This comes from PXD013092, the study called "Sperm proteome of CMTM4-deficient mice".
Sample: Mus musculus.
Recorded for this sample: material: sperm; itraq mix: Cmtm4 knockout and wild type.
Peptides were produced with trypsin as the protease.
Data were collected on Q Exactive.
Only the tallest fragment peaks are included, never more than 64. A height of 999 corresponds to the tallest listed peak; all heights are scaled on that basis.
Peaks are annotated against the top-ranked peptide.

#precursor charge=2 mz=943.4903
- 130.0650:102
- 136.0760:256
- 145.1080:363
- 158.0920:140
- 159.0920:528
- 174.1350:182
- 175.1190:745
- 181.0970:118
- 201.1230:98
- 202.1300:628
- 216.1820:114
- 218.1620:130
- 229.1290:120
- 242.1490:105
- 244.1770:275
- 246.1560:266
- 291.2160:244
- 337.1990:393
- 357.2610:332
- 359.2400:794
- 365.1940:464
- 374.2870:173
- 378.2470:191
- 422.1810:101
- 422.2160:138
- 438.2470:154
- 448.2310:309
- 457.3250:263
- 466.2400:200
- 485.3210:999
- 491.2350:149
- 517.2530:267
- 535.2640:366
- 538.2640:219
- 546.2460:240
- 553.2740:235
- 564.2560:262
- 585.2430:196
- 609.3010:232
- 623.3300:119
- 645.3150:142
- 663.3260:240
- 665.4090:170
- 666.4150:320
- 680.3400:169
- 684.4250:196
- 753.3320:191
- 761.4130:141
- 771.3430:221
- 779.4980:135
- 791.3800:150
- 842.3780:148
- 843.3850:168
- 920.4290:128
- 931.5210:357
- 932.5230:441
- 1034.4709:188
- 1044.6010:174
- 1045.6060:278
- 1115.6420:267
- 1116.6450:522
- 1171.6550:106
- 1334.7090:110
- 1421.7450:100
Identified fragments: immonium Y (136.0760), whole tag (145.1080), y1-NH3 (158.0920), immonium W (159.0920), a1 (174.1350), y1 (175.1190), internal LS (201.1230), b1 (202.1300), y2-NH3 (229.1290), internal AIG (242.1490), y2 (246.1560), a2 (337.1990), y3 (359.2400), b2 (365.1940), a3 (438.2470), b3-H2O (448.2310), b3 (466.2400), b4-H2O (535.2640), b4 (553.2740), b5-H2O (753.3320), y7 (761.4130), b5 (771.3430), b6 (842.3780), y9 (931.5210), y10 (1044.6010), y11 (1115.6420)
Matches: {"[iTRAQ4plex]-GYTSW[Dioxidation]AIGLSVTDLAR": "probable"}
Monoisotopic mass: 1884.9703 Da
Precursor error: -2.3 ppm
Bonds covered: 11 of 15
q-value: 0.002
Source protein: L-lactate dehydrogenase C chain (Ldhc, P00342)
Location: 246-261
Species: Mus musculus
Order not fixed by the main ion series: G8-L9, S10-D13